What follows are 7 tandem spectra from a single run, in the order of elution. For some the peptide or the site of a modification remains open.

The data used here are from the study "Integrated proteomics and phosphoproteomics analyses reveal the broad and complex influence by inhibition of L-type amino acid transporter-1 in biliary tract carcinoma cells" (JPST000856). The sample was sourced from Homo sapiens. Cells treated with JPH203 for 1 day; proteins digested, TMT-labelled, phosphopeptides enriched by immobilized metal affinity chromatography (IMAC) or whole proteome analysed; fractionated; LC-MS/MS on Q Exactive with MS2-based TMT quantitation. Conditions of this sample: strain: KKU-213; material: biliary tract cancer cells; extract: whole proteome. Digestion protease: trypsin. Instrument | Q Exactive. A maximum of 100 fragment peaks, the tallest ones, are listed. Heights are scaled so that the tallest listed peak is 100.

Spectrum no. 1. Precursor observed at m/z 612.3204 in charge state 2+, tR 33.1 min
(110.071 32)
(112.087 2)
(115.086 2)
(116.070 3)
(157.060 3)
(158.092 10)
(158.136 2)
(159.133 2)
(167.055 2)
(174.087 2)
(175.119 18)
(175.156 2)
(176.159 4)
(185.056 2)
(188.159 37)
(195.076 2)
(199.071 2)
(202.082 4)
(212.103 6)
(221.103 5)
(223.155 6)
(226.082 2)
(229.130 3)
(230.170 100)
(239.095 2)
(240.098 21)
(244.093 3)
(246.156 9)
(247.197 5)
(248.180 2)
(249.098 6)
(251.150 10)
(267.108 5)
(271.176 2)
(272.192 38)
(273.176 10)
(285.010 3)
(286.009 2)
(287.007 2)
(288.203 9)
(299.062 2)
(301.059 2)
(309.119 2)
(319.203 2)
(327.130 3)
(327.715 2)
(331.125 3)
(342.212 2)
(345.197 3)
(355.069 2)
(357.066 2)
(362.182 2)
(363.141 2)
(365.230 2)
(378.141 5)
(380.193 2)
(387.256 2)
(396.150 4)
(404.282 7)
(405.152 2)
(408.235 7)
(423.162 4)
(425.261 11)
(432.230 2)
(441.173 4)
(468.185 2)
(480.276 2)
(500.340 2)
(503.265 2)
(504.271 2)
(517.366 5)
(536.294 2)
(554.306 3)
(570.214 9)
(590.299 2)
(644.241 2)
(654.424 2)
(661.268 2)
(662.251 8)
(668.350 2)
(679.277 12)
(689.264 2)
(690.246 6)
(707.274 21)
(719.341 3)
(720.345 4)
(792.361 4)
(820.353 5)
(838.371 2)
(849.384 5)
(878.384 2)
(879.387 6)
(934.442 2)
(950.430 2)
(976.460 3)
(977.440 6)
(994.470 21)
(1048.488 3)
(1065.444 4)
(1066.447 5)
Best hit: no reliable match

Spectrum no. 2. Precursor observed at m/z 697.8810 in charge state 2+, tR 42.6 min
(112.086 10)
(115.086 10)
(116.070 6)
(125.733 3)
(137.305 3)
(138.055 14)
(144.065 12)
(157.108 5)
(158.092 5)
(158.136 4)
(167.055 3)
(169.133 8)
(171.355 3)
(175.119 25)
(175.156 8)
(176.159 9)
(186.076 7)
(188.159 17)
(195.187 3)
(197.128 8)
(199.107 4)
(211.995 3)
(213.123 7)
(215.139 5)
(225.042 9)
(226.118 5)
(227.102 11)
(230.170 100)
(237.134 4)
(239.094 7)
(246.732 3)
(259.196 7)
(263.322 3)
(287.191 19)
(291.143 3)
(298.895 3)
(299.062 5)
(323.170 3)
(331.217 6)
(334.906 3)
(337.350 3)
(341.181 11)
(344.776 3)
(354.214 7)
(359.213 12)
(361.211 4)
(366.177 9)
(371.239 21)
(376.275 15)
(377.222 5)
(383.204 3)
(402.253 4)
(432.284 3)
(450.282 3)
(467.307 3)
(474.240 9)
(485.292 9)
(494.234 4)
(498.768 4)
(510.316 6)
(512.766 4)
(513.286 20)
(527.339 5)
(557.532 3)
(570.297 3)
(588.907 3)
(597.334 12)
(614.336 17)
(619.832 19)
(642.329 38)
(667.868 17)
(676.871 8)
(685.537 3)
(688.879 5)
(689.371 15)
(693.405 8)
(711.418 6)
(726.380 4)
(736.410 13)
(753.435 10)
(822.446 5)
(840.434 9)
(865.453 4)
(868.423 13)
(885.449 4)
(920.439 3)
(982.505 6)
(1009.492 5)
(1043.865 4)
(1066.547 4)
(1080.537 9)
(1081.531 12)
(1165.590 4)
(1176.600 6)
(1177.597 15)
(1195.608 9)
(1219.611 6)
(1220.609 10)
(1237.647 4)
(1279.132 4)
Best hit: [TMT6plex]-GPEEPERPVR
Chance of being right: 65%
Competing matches: nothing close
Matched peaks: 112.086: imm R-NH3 | 157.108: y1-H2O | 158.092: y1-NH3 | 175.119: y1 | 230.170: cleaved tag | 259.196: a1 | 287.191: b1 | 354.214: y3-NH3 | 371.239: y3 | 377.222: y6++ | 383.204: int(PER) | 485.292: a3 | 510.316: y4-NH3 | 512.766: b7++ | 513.286: b3 | 527.339: y4 | 614.336: a4 | 642.329: b4 | 688.879: prec-H2O++ | 689.371: prec-NH3++ | 736.410: y6-NH3 | 753.435: y6 | 840.434: a6 | 865.453: y7-NH3 | 868.423: b6

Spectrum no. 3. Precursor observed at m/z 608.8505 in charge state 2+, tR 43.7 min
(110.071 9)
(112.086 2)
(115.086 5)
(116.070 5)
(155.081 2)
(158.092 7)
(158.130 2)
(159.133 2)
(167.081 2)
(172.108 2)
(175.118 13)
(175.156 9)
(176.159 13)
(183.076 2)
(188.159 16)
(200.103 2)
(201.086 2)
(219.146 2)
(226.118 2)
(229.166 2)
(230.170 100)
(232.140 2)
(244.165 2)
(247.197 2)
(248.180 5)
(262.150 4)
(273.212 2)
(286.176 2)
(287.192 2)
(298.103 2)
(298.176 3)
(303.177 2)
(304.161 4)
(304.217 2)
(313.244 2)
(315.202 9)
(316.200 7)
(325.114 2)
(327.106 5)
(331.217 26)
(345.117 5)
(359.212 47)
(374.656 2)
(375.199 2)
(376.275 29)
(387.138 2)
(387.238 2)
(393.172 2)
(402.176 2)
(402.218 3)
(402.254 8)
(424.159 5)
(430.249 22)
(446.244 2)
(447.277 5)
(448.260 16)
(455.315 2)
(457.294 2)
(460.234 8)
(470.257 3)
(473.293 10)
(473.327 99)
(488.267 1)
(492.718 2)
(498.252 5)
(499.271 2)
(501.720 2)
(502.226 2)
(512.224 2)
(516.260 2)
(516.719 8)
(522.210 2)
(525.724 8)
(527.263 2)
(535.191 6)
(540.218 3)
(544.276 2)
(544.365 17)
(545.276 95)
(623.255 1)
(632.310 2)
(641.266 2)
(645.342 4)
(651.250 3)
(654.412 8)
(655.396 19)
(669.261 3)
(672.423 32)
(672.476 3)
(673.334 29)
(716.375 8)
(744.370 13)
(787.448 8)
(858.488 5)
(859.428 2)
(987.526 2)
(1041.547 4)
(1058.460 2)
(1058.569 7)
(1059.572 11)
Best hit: no confident match

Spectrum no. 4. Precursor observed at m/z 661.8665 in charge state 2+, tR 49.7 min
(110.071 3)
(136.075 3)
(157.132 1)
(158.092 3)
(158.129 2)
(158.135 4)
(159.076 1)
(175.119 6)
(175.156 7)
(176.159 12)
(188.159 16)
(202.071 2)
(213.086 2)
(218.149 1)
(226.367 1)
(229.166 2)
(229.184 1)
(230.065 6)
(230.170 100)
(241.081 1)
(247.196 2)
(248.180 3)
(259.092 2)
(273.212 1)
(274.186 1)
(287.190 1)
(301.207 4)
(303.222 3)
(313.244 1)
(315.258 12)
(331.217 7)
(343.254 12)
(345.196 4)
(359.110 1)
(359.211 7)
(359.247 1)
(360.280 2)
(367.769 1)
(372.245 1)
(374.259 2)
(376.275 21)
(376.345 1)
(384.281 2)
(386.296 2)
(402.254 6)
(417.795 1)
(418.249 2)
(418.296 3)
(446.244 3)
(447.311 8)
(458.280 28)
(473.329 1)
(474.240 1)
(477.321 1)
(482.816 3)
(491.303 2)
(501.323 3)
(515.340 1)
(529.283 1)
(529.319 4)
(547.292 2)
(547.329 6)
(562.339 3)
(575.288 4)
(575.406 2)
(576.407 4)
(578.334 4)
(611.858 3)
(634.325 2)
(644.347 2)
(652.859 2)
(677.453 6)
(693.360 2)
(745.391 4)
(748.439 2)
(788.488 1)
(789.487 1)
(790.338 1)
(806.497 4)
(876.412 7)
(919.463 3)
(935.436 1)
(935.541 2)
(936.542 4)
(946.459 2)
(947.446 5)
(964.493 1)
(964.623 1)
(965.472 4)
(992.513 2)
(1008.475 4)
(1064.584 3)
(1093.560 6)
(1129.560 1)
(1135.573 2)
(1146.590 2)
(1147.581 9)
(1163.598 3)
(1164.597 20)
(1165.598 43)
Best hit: [TMT6plex]-TAVEDSDK[TMT6plex]
Chance of being right: 85%
Competing matches: nothing close
Matched peaks: 230.170: cleaved tag | 303.222: a1 | 331.217: b1 | 359.247: y1-NH3 | 374.259: a2 | 376.275: y1 | 402.254: b2 | 473.329: a3 | 491.303: y2 | 501.323: b3 | 578.334: y3 | 652.859: prec-H2O++ | 693.360: y4 | 745.391: b5 | 947.446: b7 | 992.513: y7

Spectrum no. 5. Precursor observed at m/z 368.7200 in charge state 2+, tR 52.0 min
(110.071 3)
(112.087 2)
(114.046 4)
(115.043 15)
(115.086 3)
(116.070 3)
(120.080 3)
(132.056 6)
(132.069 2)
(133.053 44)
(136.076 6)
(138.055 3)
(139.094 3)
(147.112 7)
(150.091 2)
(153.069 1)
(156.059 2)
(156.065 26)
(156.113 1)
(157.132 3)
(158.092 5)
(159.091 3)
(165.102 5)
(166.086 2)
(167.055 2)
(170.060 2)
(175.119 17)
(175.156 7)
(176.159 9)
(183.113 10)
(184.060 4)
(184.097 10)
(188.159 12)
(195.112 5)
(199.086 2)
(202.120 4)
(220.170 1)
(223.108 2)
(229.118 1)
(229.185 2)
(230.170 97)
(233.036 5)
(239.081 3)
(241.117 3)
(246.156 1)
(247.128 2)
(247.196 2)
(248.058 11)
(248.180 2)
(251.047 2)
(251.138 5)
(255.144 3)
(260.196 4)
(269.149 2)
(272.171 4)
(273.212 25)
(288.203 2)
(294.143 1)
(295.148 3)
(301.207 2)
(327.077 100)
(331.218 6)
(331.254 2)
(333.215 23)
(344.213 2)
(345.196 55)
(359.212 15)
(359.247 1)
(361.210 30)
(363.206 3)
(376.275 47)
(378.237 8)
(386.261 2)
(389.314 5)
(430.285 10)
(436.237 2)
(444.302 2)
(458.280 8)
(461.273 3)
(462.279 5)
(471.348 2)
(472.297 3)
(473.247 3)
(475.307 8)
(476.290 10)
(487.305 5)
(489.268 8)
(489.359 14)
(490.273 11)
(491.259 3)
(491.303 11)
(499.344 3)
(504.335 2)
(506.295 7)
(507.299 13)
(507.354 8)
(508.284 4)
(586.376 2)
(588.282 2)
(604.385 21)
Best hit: none found

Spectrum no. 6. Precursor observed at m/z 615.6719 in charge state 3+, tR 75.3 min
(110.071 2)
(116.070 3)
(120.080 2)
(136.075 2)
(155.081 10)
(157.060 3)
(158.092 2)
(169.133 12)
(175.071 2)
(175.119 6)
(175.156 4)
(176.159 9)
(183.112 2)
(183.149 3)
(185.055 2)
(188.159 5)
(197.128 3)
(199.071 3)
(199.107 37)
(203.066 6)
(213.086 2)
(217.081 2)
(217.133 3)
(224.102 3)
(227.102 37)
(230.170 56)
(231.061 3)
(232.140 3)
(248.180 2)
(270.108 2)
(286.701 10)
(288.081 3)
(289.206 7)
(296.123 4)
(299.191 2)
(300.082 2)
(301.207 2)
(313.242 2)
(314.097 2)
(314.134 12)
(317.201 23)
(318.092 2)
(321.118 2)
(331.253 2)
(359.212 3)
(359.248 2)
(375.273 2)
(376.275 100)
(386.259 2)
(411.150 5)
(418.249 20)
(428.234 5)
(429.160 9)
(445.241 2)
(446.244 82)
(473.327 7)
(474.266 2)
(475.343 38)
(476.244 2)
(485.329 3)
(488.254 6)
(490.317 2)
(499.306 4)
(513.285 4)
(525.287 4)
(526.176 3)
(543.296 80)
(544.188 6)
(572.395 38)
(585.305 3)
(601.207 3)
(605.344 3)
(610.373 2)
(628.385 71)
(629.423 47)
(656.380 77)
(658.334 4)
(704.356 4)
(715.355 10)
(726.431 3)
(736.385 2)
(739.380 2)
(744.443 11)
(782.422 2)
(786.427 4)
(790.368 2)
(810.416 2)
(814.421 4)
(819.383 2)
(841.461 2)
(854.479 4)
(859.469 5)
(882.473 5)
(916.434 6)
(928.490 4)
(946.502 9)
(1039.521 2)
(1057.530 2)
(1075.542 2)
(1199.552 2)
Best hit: no confident match

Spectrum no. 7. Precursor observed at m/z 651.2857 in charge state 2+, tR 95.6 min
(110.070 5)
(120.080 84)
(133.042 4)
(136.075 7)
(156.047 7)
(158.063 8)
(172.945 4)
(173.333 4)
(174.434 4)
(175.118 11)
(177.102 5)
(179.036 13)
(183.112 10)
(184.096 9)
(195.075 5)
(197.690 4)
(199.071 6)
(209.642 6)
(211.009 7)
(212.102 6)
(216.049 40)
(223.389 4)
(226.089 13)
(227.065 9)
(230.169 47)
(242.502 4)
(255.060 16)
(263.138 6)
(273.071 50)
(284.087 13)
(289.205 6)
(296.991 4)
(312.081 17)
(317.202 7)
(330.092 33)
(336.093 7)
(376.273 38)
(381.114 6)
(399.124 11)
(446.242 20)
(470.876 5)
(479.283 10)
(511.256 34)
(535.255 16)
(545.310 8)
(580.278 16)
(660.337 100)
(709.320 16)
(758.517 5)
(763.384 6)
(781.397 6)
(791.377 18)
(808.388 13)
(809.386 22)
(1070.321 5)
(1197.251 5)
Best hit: no reliable match